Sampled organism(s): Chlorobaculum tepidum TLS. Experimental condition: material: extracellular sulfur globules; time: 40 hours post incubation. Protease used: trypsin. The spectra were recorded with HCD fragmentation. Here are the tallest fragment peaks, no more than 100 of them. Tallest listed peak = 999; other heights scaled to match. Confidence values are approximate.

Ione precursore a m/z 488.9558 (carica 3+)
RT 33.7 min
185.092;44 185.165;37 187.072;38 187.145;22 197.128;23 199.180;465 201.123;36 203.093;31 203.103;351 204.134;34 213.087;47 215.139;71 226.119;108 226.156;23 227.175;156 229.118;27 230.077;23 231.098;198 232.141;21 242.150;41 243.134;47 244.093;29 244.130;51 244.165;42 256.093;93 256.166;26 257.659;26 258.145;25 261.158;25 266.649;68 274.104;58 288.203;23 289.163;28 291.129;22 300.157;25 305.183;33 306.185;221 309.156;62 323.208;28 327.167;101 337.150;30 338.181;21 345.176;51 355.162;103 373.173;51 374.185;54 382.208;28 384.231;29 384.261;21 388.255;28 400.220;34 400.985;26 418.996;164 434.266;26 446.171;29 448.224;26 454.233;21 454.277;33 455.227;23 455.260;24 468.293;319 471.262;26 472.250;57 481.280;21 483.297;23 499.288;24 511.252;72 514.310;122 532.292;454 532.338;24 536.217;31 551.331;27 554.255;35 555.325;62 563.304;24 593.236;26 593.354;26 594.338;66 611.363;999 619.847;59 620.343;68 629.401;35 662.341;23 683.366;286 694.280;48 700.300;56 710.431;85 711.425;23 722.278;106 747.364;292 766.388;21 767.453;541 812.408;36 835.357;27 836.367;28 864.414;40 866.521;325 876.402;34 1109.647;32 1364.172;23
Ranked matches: {"ILEGSVVGVPPKGGR": 0.99}
Intensity explained: 45%
Backbone bonds with an ion: 10 of 14
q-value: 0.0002
From protein: ATP-dependent Clp protease ATP-binding subunit ClpX (clpX, Q8KFC3)
Taxon: Chlorobaculum tepidum
Labelled peaks: a2 = 199.180; internal GSV-H2O = 226.119; b2 = 227.175; y2 = 232.141; internal GSV = 244.130; internal EGS-H2O = 256.093; internal VVG = 256.166; y5 2+ = 257.659; internal EGS = 274.104; y3 = 289.163; internal LEG = 300.157; y6 2+ = 306.185; internal PPK = 323.208; internal EGSV = 373.173; y8 2+ = 384.231; y10 2+ = 483.297; y5 = 514.310; y12 2+ = 555.325; y6-NH3 = 594.338; y6 = 611.363; y13 2+ = 619.847; y7 = 710.431; y8 = 767.453; y9 = 866.521; y12 = 1109.647